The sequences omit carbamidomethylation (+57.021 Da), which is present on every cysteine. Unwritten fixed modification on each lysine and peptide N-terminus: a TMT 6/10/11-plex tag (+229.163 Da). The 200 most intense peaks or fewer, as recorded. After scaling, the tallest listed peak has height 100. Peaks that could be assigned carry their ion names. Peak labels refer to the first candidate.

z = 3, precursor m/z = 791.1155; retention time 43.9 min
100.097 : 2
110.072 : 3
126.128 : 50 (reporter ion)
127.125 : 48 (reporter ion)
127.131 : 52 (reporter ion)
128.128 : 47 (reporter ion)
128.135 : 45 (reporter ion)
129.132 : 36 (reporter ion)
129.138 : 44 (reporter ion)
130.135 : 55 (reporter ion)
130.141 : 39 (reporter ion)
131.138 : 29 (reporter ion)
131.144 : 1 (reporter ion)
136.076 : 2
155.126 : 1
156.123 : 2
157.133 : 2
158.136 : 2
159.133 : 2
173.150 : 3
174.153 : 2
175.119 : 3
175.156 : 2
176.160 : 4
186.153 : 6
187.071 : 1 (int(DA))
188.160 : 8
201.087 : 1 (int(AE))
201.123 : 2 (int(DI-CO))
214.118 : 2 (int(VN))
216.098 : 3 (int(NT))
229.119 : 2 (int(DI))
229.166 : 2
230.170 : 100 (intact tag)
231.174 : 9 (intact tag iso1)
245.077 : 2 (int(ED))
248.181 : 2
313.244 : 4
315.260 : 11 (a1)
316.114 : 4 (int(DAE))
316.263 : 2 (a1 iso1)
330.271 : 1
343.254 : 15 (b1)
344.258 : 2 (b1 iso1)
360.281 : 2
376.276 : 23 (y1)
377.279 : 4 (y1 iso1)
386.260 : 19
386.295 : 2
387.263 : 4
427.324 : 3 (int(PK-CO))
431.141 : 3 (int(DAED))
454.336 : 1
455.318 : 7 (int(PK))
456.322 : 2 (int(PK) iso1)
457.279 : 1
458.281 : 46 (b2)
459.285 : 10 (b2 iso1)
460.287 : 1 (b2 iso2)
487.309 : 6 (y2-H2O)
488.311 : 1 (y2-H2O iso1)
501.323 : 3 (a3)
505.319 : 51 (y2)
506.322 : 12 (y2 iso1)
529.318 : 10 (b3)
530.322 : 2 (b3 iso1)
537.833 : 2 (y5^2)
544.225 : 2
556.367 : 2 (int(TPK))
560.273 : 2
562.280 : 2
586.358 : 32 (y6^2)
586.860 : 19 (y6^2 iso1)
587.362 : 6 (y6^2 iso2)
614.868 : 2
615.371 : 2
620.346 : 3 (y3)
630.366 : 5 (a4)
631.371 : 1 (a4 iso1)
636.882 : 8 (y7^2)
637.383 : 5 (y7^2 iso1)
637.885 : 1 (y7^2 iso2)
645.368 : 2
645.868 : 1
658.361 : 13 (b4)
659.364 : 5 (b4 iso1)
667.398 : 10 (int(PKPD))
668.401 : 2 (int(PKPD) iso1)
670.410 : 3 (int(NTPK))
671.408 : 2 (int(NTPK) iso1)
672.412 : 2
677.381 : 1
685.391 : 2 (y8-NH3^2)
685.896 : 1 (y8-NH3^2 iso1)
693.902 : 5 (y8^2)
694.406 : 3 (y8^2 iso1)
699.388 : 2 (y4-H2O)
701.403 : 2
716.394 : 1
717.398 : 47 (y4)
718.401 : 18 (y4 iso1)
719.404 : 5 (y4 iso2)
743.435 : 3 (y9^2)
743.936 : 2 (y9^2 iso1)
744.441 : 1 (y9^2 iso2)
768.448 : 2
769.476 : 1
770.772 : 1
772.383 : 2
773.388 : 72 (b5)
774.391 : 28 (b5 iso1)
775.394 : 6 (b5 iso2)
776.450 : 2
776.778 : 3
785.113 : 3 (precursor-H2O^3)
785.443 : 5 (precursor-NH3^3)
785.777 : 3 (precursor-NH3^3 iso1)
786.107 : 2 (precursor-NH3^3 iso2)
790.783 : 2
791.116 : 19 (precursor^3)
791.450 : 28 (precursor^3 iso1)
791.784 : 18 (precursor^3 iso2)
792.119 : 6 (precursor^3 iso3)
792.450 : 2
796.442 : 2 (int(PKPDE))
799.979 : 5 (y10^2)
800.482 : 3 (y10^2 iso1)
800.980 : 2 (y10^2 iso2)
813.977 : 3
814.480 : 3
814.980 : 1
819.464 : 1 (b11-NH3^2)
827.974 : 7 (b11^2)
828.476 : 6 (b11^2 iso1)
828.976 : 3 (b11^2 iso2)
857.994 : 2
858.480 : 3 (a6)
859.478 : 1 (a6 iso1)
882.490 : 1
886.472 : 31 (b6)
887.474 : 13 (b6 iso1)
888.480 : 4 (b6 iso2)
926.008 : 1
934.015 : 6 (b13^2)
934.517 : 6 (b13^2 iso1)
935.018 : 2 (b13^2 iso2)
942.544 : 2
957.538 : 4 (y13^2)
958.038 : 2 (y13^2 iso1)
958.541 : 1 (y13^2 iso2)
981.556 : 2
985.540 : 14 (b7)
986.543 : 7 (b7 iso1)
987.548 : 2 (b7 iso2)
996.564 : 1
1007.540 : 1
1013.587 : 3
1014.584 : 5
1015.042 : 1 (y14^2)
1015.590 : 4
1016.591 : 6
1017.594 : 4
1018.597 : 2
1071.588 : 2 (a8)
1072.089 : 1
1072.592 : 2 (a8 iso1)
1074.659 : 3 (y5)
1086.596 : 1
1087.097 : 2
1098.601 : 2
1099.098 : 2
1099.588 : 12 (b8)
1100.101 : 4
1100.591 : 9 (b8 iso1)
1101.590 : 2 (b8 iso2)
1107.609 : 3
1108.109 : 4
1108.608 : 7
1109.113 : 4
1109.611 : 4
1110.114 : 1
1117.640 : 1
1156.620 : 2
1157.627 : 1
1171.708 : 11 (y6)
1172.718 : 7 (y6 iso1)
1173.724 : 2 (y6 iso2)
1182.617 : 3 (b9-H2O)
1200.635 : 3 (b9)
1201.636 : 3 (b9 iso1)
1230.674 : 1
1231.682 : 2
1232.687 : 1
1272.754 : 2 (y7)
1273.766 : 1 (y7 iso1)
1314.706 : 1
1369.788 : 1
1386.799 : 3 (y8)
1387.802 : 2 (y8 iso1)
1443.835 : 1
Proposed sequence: LDAEDIVNTPKPDEK (prob. 0.99)
Modified residues: only the fixed ones
Formula: C96[13C]12H178N21[15N]3O34
Calculated mass: 2370.3251 Da
Error: -0.2 ppm
Explained intensity: 87%
Protein's organism: Mus musculus
Measured neutral mass: 2370.325 Da
Cleavage: one end was not made by the enzyme
Order taken from the database: none

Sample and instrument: Species of origin: Mus musculus. Digestion enzyme: trypsin. Fragment spectra were generated by HCD and measured on Q Exactive.